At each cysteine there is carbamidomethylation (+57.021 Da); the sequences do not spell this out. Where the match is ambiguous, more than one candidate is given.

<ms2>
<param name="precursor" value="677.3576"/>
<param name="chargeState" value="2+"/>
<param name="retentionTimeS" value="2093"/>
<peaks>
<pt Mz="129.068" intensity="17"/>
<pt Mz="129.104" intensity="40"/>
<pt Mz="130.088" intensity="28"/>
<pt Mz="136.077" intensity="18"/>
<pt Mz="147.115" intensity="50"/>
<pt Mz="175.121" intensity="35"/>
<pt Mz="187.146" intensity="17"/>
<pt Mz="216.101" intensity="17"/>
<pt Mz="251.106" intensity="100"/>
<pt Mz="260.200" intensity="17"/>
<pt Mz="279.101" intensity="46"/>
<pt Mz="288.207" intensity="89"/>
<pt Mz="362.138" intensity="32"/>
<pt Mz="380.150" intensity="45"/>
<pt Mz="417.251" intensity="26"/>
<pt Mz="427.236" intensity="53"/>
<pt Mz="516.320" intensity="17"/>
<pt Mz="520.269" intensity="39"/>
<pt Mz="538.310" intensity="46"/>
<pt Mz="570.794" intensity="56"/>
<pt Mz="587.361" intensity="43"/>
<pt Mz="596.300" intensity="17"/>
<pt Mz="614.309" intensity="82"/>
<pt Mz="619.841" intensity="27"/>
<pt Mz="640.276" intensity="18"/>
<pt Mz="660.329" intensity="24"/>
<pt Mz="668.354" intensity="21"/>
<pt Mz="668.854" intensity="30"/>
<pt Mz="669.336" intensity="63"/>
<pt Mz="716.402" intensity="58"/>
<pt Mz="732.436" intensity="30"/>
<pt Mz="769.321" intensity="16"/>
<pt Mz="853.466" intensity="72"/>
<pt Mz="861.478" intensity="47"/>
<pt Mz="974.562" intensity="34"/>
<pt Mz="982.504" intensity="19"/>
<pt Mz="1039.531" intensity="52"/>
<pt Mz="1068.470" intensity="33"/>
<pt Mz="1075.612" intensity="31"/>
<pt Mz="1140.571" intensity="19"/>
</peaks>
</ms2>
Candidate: DYTLEKNETLK (0.99)
Formula: C59H96N14O22 | Precursor error: +13.5 ppm | Explained intensity: 42% | Source protein: FAD:protein FMN transferase (RAK27_12655, A0AAW9K188) | Position in protein: 359-369 | Species: Carnobacterium maltaromaticum
Annotated peaks: y1-H2O 129.104; y1-NH3 130.088; imm. Y 136.077; y1 147.115; a2 251.106; y2 260.200; b2 279.101; b3-H2O 362.138; b3 380.150; y9 2+ 538.310; y10 2+ 619.841; parent-H2O 2+ 668.354; parent-H2O 2+ isotope 668.854; y6 732.436; y7 861.478; y8 974.562; y9 1075.612

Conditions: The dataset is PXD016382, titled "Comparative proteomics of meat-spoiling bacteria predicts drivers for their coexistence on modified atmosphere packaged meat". Recorded for this sample: material: bacterial cells; medium: meat simulation medium; time: exponential growth phase. The digesting enzyme was trypsin. Mass spectrometer: Q Exactive HF-X. Fragmentation method: HCD.